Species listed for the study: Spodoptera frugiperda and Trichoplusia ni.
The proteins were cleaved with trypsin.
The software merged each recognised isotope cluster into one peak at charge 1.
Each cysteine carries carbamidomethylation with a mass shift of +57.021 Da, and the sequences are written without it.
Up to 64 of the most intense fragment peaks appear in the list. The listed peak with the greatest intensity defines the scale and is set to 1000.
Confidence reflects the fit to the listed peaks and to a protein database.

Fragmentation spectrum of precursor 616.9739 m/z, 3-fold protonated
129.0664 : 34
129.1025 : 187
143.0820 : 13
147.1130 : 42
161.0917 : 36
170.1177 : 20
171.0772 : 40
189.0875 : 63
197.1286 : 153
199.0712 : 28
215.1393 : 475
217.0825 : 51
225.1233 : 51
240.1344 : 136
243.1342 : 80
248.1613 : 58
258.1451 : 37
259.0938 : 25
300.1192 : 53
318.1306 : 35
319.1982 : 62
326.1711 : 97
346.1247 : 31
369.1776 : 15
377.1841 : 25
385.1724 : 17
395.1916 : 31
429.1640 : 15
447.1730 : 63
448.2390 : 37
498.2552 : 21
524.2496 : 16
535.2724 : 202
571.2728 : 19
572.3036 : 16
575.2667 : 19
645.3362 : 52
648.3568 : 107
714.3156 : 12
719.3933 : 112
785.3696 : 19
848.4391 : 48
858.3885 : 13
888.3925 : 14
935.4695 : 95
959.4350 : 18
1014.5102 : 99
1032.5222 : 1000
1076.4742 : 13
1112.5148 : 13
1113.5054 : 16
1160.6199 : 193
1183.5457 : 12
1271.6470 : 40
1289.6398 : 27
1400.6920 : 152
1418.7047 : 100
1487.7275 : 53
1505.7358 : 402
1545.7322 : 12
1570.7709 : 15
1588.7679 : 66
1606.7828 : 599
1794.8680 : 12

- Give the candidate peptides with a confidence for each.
  EITSEEKPSEALSEATK (near certain)

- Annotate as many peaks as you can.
  1032.5222: y10; 1606.7828: y15; 215.1393: a2; 1505.7358: y14; 535.2724: y5; 1160.6199: y11; 129.1025: y1-H2O; 1400.6920: y13-H2O; 240.1344: EK-H2O internal; 719.3933: y7; 648.3568: y6; 1418.7047: y13; 1014.5102: y10-H2O; 326.1711: b3-H2O; 935.4695: y9; 243.1342: b2; 1588.7679: y15-H2O; 189.0875: TS internal; 447.1730: TSEE internal; 319.1982: y3; 248.1613: y2; 1487.7275: y14-H2O; 300.1192: TSE-H2O internal; 645.3362: y12^2; 217.0825: SE internal; 225.1233: b2-H2O; 848.4391: y8; 147.1130: y1; 171.0772: TS-H2O internal; 1271.6470: y12-H2O; 258.1451: EK internal; 448.2390: y4; 161.0917: TS-CO internal; 318.1306: TSE internal; 346.1247: SEE internal; 199.0712: SE-H2O internal; 259.0938: EE internal; 498.2552: PSEAL internal; 385.1724: PSEA internal; 572.3036: y11-NH3^2; 1113.5054: b10-NH3; 1112.5148: b10-H2O; 1183.5457: b11-H2O

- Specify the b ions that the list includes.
  b2.

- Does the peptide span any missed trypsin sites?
  Missed sites: 0.

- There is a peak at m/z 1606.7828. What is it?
  m/z 1606.7828 represents y15, namely the last 15 residues (TSEEKPSEALSEATK), charge 1+.